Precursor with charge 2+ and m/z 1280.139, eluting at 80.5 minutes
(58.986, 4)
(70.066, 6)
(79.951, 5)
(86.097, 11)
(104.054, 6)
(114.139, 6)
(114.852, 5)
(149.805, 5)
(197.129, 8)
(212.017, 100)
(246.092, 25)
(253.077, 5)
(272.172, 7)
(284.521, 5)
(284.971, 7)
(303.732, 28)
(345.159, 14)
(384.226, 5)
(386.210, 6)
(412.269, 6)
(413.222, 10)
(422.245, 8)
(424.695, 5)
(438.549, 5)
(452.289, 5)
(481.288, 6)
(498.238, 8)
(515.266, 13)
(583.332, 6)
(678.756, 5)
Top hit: MNVLGLPVITATQMLDSMEENPR (prob. 60%); else something unlisted (prob. 40%)
Neutral mass: 2558.263 Da
Labelled peaks:
70.066	immonium P
86.097	immonium L/I
104.054	immonium M
246.092	b2
272.172	y2
345.159	b3
384.226	internal-NVLG
386.210	y3
498.238	b5-17
515.266	b5

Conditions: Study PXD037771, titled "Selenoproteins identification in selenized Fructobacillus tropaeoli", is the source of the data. Taxon: Fructobacillus tropaeoli. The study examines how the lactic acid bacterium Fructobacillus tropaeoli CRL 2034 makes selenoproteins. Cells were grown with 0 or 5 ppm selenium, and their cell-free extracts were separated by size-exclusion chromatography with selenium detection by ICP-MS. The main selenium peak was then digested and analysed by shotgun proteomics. Recorded for this sample: strain: CRL 2034; material: cell-free extract; medium: MRSf; time: 24 h growth; extract: size-exclusion chromatography selenium peak fraction, trypsin digest. Protease for the digest: trypsin. The spectra come from Q Exactive HF, and fragmentation was by HCD.